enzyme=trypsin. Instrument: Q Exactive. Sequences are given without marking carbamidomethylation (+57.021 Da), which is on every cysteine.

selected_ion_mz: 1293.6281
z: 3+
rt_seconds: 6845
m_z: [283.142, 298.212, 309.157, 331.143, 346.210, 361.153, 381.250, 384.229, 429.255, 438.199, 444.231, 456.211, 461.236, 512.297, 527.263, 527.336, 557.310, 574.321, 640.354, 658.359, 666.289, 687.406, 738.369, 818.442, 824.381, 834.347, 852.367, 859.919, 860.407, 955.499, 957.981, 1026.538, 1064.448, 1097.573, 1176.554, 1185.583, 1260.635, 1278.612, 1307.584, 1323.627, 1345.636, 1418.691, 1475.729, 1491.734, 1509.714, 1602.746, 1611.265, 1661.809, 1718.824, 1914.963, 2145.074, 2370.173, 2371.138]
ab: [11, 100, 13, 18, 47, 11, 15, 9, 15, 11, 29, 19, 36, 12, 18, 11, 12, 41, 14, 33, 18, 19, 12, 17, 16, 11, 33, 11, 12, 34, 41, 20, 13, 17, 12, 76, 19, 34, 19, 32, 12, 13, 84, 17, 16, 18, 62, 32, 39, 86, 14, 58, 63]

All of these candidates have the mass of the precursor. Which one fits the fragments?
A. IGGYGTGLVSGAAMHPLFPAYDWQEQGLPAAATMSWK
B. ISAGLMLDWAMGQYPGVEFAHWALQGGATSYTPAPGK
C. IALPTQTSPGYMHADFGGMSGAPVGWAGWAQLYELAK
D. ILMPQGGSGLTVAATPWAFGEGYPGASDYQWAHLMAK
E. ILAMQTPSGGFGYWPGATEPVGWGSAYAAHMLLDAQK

Which one? E, ILAMQTPSGGFGYWPGATEPVGWGSAYAAHMLLDAQK.

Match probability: 99%
Peaks accounted for: 298.212: b3, 331.143: int. AMQ, 346.210: y3, 361.153: int. MQT, 429.255: b4, 444.231: int. LAMQ, 456.211: int. PGATE, 461.236: y4, 557.310: b5, 574.321: y5, 640.354: b6-H2O, 658.359: b6, 687.406: y6, 738.369: y14^2+, 818.442: y7, 859.919: y16^2+, 955.499: y8, 957.981: y18^2+, 1026.538: y9, 1097.573: y10, 1176.554: y23-H2O^2+, 1185.583: y23^2+, 1260.635: y11, 1278.612: y24^2+, 1323.627: b13, 1418.691: y13, 1475.729: y14, 1491.734: b14-H2O, 1509.714: b14, 1602.746: y31-NH3^2+, 1611.265: y31^2+, 1661.809: y15, 1718.824: y16, 1914.963: y18, 2145.074: y20, 2370.173: y23